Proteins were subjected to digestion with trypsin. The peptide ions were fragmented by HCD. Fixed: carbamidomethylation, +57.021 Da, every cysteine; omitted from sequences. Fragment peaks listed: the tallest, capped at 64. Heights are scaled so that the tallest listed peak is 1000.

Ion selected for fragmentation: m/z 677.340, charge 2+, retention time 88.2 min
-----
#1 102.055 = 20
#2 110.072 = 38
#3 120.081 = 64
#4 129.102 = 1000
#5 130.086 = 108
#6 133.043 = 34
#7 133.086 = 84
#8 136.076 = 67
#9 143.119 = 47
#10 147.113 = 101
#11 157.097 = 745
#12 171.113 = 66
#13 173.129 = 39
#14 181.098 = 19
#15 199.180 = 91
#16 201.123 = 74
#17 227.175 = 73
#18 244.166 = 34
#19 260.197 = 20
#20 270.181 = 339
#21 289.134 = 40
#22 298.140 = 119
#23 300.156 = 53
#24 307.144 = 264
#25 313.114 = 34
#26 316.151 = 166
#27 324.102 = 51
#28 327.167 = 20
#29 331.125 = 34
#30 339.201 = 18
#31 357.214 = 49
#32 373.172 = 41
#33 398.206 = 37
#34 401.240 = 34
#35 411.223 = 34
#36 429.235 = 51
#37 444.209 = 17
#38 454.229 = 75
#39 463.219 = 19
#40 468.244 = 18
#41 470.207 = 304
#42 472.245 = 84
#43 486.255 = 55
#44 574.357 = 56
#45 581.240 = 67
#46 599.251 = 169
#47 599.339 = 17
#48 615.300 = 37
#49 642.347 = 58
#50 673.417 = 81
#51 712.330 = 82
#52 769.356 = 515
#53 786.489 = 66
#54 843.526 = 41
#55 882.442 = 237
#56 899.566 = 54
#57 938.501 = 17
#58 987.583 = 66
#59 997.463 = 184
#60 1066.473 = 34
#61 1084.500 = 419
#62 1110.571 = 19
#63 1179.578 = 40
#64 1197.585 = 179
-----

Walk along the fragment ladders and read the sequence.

Precursor (2+) at m/z 677.340: neutral mass 1352.665 Da.

y series (read from the C-terminus; start 19.018, water plus a proton):
y1 147.113: +128.095 = K
y2 307.144: +160.031 = C(+57.02)
y3 470.207: +163.063 = Y
y4 599.251: +129.044 = E
y5 712.330: +113.079 = L/I
y6 769.356: +57.026 = G
y7 882.442: +113.086 = L/I
y8 997.463: +115.021 = D
y9 1084.500: +87.037 = S
y10 1197.585: +113.085 = L/I
Spacing between the final y ion and MH+: 156.09 = a gap that could be R, or G + V

b ladder, read from the N-terminal end, beginning with a proton (1.007):
b ion 157.097: +156.090 = a gap that could be R, or G + V
b ion 270.181: +113.084 = L/I
b ion 357.214: +87.033 = S
b ion 472.245: +115.031 = D
b ion 642.347: +170.102 = a gap that could be A + V, or G + L/I

These singly charged ions give only part of the sequence: [156.090]LSDLGLEYCK. Mass does not tell L from I, so L stands for either.

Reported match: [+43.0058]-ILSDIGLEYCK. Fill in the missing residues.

156.090 Da is [+43.0058]-I, whose residues add up to 156.090.
The whole peptide comes to 1352.665 Da, against 1352.665 measured.

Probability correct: 99%
Explained peaks: y1+ (147.113), y2+ (307.144), y3+ (470.207), y4+ (599.251), y5+ (712.330), y6+ (769.356), y7+ (882.442), y8+ (997.463), y9+ (1084.500), y10+ (1197.585), b1+ (157.097), b2+ (270.181), b3+ (357.214), b4+ (472.245), b6+ (642.347), y1-NH3+ (130.086), y2-H2O+ (289.134), y4-H2O+ (581.240), y10-H2O+ (1179.578), b3-H2O+ (339.201), b4-H2O+ (454.229), a1+ (129.102), internal IG-CO (143.119), internal IG (171.113), internal LS-CO (173.129), internal LS (201.123), internal LSD-H2O (298.140), internal GLE (300.156), internal LSD (316.151), internal YC (324.102), internal SDIG (373.172), internal LSDI (429.235), internal GLEY (463.219), imm(E) (102.055), imm(C(cam)) (133.043), imm(Y) (136.076)